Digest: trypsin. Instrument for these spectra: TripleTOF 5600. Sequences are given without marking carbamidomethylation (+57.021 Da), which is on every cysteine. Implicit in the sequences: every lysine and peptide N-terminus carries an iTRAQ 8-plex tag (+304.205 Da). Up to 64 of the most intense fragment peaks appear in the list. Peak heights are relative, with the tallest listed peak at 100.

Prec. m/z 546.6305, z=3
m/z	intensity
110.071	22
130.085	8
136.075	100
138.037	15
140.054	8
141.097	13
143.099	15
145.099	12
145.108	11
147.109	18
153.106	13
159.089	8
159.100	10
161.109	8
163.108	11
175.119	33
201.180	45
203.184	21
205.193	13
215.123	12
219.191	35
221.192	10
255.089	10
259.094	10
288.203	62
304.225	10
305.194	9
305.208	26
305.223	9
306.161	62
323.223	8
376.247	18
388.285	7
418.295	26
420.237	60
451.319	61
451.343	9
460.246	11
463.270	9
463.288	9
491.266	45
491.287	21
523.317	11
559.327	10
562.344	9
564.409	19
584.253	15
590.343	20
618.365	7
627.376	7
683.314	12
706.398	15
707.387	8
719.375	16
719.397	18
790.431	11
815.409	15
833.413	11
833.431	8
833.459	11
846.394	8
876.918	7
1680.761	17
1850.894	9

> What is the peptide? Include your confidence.
IGGADDVFVGDIR
Confidence in the match: 0.99

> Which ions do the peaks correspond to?
* 175.12 = y1
* 288.20 = y2
* 460.25 = y4
* 559.33 = y5
* 706.40 = y6
* 418.30 = b1
* 833.43 = b6
* 815.41 = b6-18

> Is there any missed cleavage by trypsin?
No missed sites.